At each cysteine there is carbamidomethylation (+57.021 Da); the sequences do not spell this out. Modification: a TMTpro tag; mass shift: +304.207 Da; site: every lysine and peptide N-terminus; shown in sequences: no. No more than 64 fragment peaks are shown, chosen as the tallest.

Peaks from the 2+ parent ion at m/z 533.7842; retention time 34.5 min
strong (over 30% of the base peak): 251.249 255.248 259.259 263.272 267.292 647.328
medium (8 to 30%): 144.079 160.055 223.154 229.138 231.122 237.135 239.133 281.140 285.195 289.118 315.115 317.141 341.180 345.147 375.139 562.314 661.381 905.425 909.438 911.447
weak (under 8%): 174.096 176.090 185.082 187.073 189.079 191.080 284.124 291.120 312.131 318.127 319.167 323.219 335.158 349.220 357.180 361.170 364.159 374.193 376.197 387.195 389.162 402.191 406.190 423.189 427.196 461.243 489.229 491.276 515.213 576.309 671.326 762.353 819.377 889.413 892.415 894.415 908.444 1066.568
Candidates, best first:
1. DAAVACR	highly likely
Formula: C37[13C]7H76N12[15N]2O14S | Precursor mass error: -2.2 ppm | Explained intensity: 11% | Cleavages seen: 4 of 6 | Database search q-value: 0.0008 | Observed mass: 1065.554 Da | Order not fixed by the main ion series: A5-R7
Interpreted peaks: 406.190 (y3), 647.328 (y6), 491.276 (b2), 562.314 (b3), 661.381 (b4), 317.141 (y2-H2O), 318.127 (y2-NH3), 389.162 (y3-NH3)

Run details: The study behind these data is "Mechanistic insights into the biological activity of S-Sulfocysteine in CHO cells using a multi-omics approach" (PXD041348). This one is from Cricetulus griseus. Experimental condition: run type: fraction series; strain: CHO-K1 GS; material: cells; extract: tryptic peptides, high pH reversed-phase fraction; fraction: fraction 1. The protein sample was treated with trypsin for digestion. Instrument = timsTOF Pro.